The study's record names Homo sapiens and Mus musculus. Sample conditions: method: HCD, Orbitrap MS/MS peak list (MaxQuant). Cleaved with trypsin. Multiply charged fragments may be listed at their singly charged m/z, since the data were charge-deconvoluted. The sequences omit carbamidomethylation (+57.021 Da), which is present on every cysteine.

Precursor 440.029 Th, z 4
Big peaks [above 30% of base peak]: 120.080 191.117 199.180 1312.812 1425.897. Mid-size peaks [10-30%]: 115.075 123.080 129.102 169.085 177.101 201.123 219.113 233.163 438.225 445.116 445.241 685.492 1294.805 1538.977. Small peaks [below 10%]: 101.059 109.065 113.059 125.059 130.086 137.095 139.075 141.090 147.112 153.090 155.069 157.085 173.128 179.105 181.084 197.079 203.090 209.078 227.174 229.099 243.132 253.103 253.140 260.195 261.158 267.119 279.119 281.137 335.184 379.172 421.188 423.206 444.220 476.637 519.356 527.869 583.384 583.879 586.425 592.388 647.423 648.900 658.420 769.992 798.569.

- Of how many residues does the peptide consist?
  Residue count: 15.

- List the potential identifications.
  AFLIEEQKIVVKVLK
Match confidence: 99%
Other possibilities: none found

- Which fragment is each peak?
  120.080 [imm. F], 129.102 [y1-H2O], 130.086 [y1-NH3], 147.112 [y1], 191.117 [a2], 199.180 [int(LI-CO)], 219.113 [b2], 227.174 [int(LI)], 233.163 [int(FL-CO)], 243.132 [int(IE)], 260.195 [y2], 261.158 [int(FL)], 519.356 [y9-NH3(2+)], 527.869 [y9(2+)], 583.384 [y10-H2O(2+)], 583.879 [y10-NH3(2+)], 586.425 [y5], 592.388 [y10(2+)], 685.492 [y6], 769.992 [y13(2+)], 798.569 [y7], 1294.805 [y11-H2O], 1312.812 [y11], 1425.897 [y12], 1538.977 [y13]

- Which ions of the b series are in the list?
  b2.

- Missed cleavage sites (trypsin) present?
  2 altogether: after K8 and K12.

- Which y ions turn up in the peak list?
  y1, y2, y5, y6, y7, y9, y10, y11, y12 and y13.

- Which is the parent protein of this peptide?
  Large ribosomal subunit protein eL34 (RPL34, P49207, Homo sapiens), residues 94 to 108 (not unique: other genes encoding it, 1).